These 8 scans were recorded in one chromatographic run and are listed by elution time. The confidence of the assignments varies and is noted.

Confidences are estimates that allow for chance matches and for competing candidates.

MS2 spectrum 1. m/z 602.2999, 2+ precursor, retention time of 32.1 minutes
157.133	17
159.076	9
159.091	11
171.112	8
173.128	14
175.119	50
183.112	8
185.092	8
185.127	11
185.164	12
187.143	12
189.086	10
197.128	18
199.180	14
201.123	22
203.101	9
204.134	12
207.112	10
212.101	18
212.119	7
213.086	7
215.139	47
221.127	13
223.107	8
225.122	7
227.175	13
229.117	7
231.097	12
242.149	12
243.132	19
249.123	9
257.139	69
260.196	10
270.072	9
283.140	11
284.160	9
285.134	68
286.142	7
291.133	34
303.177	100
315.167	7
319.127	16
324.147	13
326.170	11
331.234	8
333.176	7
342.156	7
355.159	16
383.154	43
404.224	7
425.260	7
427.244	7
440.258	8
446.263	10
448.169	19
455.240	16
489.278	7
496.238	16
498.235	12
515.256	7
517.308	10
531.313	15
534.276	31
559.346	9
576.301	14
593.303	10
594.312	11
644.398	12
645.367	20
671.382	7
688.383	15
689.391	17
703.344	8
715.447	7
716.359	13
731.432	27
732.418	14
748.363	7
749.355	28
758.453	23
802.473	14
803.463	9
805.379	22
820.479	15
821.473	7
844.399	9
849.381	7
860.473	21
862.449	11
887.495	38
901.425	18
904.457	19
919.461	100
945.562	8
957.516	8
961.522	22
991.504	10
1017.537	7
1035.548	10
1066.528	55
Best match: HFGLFSPDQR - firm, 99%
Elemental formula: C55H78N16O15; Precursor error: +1.7 ppm
Annotated peaks:
175.119  y1
257.139  a2
285.134  b2
303.177  y2
324.147  b3-18
342.156  b3
427.244  a4
455.240  b4
498.235  y4-17
515.256  y4
749.355  y6
901.425  b8
919.461  y8
1066.528  y9

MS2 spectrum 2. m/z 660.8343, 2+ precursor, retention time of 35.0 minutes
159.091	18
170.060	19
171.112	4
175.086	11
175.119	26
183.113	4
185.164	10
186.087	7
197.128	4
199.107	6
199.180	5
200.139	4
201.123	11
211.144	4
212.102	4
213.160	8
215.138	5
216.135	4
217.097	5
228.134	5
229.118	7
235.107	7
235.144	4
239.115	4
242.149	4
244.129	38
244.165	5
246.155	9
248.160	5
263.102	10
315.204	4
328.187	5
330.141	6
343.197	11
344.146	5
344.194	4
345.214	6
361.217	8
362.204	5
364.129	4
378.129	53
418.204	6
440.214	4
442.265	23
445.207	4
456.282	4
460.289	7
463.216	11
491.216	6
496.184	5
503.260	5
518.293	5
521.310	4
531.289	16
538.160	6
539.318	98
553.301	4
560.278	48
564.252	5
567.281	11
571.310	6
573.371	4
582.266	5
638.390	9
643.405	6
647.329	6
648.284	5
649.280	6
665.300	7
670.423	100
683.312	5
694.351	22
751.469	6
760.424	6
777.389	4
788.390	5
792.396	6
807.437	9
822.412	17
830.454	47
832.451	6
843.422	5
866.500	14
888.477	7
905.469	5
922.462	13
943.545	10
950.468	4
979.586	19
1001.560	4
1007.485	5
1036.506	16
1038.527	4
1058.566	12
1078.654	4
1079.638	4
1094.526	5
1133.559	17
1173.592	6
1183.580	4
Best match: FDDLC[Carbamidomethyl]PIVSVR - firm, 99%
Elemental formula: C58H93N15O18S; Precursor error: -0.2 ppm
Annotated peaks:
175.119  y1
235.107  a2
263.102  b2
344.146  internal DDL
344.194  y3-17
361.217  y3
378.129  b3
460.289  y4
463.216  a4
491.216  b4
573.371  y5
670.423  y6
830.454  y7
943.545  y8
1058.566  y9
1173.592  y10
Looks chimeric with: SGVVLDLVPPPTK [z=2] - b3 244.129, y2 248.160, b4 343.197, y3 345.214, y4 442.265, b5 456.282, y5 539.318, b6 571.310, y6 638.390, y7 751.469, y8 866.500, y9 979.586, y10 1078.654

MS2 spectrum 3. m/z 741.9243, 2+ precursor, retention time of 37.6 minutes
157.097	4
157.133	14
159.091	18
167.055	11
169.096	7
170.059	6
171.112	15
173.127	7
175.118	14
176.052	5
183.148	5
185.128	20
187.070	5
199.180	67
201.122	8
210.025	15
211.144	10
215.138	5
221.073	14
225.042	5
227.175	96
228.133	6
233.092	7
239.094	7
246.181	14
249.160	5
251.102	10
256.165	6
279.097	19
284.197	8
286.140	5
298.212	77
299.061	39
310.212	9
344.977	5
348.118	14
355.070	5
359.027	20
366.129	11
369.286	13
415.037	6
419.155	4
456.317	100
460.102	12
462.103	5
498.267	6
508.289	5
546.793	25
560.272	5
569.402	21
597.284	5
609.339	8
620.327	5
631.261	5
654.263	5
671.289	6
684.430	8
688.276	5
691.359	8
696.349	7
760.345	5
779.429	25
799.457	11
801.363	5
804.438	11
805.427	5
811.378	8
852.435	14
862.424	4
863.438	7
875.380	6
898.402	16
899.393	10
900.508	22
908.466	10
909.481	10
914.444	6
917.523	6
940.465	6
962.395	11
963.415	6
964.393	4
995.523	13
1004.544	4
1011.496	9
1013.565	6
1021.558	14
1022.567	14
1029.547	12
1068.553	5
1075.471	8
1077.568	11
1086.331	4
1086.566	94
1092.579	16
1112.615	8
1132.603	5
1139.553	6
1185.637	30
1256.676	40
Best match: ILAVGETDDIPLVK - tentative, 50%; or LLAVGETDDIPLVK - tentative, 50%
Annotated peaks (top candidate):
157.097  internal VG
157.133  internal LA-28
171.112  internal AV
183.148  internal IP-28
185.128  internal LA
187.070  internal GE
199.180  a2
211.144  internal IP
227.175  b2
228.133  internal AVG
246.181  y2
284.197  internal LAV
286.140  internal VGE
298.212  b3
310.212  internal PLV
456.317  y4
569.402  y5
620.327  y12-17^2
684.430  y6
799.457  y7
900.508  y8
914.444  b9
1029.547  y9
1068.553  y10-18
1086.566  y10
1185.637  y11
1256.676  y12

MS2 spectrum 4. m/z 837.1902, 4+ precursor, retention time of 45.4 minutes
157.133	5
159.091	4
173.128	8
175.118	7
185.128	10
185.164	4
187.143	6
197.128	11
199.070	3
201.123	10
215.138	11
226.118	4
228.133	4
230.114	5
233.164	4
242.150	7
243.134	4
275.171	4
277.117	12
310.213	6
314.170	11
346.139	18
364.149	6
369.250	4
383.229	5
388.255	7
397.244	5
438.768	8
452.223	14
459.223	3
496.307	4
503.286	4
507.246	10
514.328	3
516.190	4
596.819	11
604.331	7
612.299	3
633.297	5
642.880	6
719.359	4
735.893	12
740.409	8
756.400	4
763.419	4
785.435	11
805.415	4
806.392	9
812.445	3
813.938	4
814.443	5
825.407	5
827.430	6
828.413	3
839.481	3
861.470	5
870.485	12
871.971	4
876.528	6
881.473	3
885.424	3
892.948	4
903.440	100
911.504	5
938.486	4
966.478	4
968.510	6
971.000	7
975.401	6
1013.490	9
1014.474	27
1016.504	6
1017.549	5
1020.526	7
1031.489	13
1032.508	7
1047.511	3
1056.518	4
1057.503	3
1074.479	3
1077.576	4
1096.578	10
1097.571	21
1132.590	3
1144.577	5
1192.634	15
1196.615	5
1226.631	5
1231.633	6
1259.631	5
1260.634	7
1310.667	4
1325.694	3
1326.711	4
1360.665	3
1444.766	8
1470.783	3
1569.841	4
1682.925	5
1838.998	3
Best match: ITLSVTQSKPQTGEVIGVFESIQPSDTDLGAK - firm, 99%
Elemental formula: C146H241N37O52; Precursor error: -1.0 ppm
Annotated peaks:
187.143  a2
197.128  b2-18
201.123  y2-17
215.138  b2
226.118  internal PQ
230.114  internal TQ
242.150  internal IQ
275.171  y3
277.117  internal FE
310.213  b3-18
346.139  internal FES-18
364.149  internal FES
369.250  internal VIGV
388.255  y4
397.244  b4-18
452.223  y9^2
496.307  b5-18
503.286  y5
507.246  y10-18^2
514.328  b5
516.190  internal PSDTD
604.331  y6
612.299  internal PQTGEV
719.359  y7
735.893  b14^2
785.435  b15^2
806.392  y8
812.445  b8-18
861.470  b17-18^2
870.485  b17^2
885.424  y9-18
903.440  y9
911.504  b18-17^2
938.486  y18^2
1013.490  y10-18
1014.474  y10-17
1031.489  y10
1144.577  y11
1231.633  y12
1360.665  y13
1470.783  b14
1569.841  b15
1682.925  b16
1838.998  b18

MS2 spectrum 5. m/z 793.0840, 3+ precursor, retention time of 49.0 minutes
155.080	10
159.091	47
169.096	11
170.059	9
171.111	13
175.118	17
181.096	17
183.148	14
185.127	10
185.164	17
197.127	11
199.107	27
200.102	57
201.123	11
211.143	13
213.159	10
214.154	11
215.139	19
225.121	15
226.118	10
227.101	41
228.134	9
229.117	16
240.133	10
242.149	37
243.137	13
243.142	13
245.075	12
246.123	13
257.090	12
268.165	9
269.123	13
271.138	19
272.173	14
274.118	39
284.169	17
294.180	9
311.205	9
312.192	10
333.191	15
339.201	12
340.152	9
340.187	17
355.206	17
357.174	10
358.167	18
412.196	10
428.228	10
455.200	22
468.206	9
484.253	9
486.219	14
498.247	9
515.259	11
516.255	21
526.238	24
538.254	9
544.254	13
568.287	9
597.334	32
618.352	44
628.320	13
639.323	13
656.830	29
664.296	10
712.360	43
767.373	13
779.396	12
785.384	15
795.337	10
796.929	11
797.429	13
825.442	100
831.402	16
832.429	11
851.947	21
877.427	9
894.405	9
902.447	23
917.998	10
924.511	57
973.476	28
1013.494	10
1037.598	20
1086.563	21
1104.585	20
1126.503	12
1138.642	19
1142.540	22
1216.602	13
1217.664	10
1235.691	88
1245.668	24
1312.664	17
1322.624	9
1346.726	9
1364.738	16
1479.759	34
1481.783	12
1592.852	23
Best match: AAGASWIQLDEPTLVLDLEAHK - firm, 99%
Elemental formula: C107H169N27O34; Precursor error: -1.0 ppm
Annotated peaks:
159.091  imm W
171.111  internal PT-28
181.096  internal PT-18
185.164  internal LV-28
197.127  internal TL-18
199.107  internal PT
200.102  b3
201.123  internal LD-28
213.159  internal LV
214.154  internal IQ-28
215.139  internal TL
227.101  internal EP
229.117  internal LD
242.149  internal IQ
243.142  a4
245.075  internal DE
246.123  internal SW-28
271.138  b4
274.118  internal SW
284.169  y2
294.180  internal PTL-18
312.192  internal PTL
355.206  y3
357.174  internal QLD
358.167  b5
428.228  internal WIQ
484.253  y4
486.219  internal QLDE
515.259  internal SWIQ
516.255  a6
526.238  b6-18
544.254  b6
597.334  y5
618.352  y11^2
639.323  b7-18
712.360  y6
767.373  b8-18
785.384  b8
796.929  y14^2
797.429  y14^2 isotope
825.442  y7
851.947  y15-18^2
924.511  y8
1013.494  b10
1037.598  y9
1138.642  y10
1142.540  b11
1235.691  y11
1322.624  b13-18
1346.726  y12-18
1364.738  y12
1479.759  y13
1592.852  y14

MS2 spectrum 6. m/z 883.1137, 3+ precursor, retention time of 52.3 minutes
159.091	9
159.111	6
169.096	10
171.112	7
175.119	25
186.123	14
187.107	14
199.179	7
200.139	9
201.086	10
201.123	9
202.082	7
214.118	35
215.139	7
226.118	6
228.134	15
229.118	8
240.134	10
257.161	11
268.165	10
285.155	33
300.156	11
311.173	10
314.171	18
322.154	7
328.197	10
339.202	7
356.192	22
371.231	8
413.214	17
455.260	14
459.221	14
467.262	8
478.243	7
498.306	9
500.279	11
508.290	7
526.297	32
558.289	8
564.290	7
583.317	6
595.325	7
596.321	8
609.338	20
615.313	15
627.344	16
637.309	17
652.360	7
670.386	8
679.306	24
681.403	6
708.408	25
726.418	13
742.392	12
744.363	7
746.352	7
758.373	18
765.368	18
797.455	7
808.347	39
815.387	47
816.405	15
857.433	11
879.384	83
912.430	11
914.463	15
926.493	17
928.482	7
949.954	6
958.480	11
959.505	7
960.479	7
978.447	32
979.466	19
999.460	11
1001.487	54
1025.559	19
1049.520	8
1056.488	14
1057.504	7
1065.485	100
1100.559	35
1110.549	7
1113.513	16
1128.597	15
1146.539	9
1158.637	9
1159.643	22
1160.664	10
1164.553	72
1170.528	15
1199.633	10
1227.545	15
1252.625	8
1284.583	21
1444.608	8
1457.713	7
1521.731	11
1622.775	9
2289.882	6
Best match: AAAAAGLTVAEVTGSNVVSVAEDELM[Oxidation]R - firm, 99%
Elemental formula: C110H187N31O42S; Precursor error: +0.8 ppm
Annotated peaks:
159.111  internal VS-28
169.096  internal VS-18
171.112  internal GL
175.119  y1
186.123  a3
187.107  internal VS
201.086  internal AE
201.123  internal TV
202.082  internal SN
214.118  b3
215.139  internal LT
229.118  internal EV
257.161  a4
285.155  b4
300.156  internal VAE
322.154  y2
328.197  a5
356.192  b5
371.231  internal GLTV
413.214  b6
498.306  a7
500.279  y4-64
508.290  b7-18
526.297  b7
609.338  b8-18
615.313  y5-64
627.344  b8
679.306  y5
708.408  b9-18
726.418  b9
797.455  b10
808.347  y6
815.387  y7-64
879.384  y7
926.493  b11
978.447  y8
1001.487  y9-64
1025.559  b12
1065.485  y9
1100.559  y10-64
1146.539  y10-18
1164.553  y10
1457.713  y14-64
1521.731  y14
1622.775  y15

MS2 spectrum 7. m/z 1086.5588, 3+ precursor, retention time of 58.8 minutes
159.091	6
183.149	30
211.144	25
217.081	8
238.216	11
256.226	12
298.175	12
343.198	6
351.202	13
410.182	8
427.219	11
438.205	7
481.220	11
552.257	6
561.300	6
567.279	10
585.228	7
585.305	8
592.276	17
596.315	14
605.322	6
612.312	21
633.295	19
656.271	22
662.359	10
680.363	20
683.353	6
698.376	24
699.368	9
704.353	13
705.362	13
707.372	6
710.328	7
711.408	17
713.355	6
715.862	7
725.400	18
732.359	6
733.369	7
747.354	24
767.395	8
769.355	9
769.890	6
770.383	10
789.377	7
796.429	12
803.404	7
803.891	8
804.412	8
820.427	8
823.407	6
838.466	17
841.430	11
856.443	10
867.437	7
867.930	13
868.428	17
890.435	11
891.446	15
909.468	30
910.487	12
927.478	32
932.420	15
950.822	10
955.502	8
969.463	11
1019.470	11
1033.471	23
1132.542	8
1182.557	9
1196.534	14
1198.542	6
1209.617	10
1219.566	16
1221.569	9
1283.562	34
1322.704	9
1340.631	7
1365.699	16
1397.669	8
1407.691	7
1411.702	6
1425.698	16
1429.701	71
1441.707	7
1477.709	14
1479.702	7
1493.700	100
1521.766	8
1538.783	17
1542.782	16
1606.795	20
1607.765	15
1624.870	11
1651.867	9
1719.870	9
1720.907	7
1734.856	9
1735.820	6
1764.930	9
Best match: SEPLGTISAAPWGSALILPISYTYIAM[Oxidation]M[Oxidation]GSK - firm, 99%
Elemental formula: C148H233N33O45S2; Precursor error: +4.5 ppm
Annotated peaks:
159.091  imm W
217.081  b2
298.175  internal PIS
343.198  internal ISAA
427.219  b4
438.205  y4
567.279  b6-18
585.228  y5
592.276  y6-64
612.312  internal PWGSAL
656.271  y6
680.363  b7-18
698.376  b7
705.362  y7-64
747.354  y13^2
767.395  b8-18
769.355  y7
803.891  y14^2
856.443  b9
868.428  y8-64
909.468  b10-18
927.478  b10
932.420  y8
1033.471  y9
1196.534  y10
1219.566  y11-64
1283.562  y11
1407.691  b15-18
1425.698  b15
1429.701  y13-64
1493.700  y13
1538.783  b16
1542.782  y14-64
1606.795  y14
1651.867  b17
1719.870  y15
1764.930  b18

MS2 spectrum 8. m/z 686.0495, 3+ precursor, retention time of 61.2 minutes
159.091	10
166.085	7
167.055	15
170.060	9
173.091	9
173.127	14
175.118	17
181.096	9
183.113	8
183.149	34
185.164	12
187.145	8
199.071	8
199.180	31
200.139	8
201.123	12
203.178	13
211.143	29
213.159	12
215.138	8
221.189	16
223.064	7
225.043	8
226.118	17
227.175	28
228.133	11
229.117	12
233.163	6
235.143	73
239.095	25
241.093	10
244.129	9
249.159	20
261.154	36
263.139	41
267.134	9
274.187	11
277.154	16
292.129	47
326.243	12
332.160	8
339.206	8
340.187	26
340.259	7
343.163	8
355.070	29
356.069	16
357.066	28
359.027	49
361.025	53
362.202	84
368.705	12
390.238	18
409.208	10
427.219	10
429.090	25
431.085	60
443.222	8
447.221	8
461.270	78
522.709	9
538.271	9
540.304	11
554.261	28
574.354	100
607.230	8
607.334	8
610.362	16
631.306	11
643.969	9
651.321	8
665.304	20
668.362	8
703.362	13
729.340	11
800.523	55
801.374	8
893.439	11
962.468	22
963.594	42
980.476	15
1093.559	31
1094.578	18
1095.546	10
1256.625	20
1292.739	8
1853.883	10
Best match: YVYQPIESLYLLLVTNK - firm, 99%
Elemental formula: C99H154N20O27; Precursor error: -1.2 ppm
Annotated peaks:
173.091  y3-17^2
235.143  a2
244.129  y2-17
261.154  y2
263.139  b2
326.243  internal LLV
340.187  internal PIE
340.259  internal LLL
362.202  y3
390.238  internal LYL
427.219  internal PIES
461.270  y4
540.304  internal PIESL
554.261  b4
574.354  y5
651.321  b5
703.362  internal PIESLY
800.523  y7
893.439  b7
962.468  b8-18
963.594  y8
980.476  b8
1093.559  b9
1256.625  b10
1292.739  y11

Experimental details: Organism of origin: Nicotiana benthamiana. The study asks how TOR kinase regulates the chloroplast ppGpp synthase RSH3. Proteomic runs in Nicotiana benthamiana leaves test proximity labelling of proteins by TurboID-LST8 against a TurboID-YFP control (with or without co-expressed RSH3-GFP, 30 min or 2 h biotin). They also map phosphosites on immunoprecipitated RSH3 N-terminal region-GFP after TOR inhibition with AZD-8055 or a mock control. Experimental condition: material: leaf; treatment: biotin labelling; time: 2 h; extract: streptavidin enrichment of biotinylated proteins. The protease used was trypsin. For these measurements the instrument was Q Exactive and fragmentation was done by HCD.